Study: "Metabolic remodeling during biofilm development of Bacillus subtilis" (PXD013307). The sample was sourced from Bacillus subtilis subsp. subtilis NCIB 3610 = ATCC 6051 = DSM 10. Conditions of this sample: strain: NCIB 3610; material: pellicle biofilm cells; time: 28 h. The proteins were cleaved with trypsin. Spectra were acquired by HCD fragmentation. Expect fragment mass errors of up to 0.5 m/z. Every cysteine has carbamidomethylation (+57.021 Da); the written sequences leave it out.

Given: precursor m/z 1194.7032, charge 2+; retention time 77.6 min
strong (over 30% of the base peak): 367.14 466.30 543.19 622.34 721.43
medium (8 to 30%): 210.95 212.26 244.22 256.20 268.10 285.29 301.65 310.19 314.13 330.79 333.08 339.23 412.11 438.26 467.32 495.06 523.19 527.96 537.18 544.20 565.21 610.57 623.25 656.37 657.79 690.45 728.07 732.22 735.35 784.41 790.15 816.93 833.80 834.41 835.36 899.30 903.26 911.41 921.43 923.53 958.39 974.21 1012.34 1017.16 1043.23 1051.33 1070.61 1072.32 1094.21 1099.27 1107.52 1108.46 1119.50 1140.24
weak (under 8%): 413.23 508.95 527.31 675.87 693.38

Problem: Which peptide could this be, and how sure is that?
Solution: {"VPLGVVGVISPWNFPVAIPIWK": "99%"}

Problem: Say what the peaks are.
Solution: 310.19 is b3, 333.08 is y2, 339.23 is a4, 367.14 is b4, 438.26 is a5, 466.30 is b5, 467.32 is b5 isotope, 543.19 is y4, 544.20 is y4 isotope, 565.21 is b6, 622.34 is b7, 623.25 is b7 isotope, 656.37 is y5, 693.38 is a8, 721.43 is b8, 834.41 is b9 or y14^2, 921.43 is b10, 923.53 is y8, 1070.61 is y9

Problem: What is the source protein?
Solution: Alpha-ketoglutaric semialdehyde dehydrogenase (gucD, P42236), residues 145 to 166.

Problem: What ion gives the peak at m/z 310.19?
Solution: The ion observed at m/z 310.19 is b3. It represents the first 3 residues (VPL), charge 1+.

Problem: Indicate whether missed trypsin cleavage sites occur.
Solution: Zero missed sites.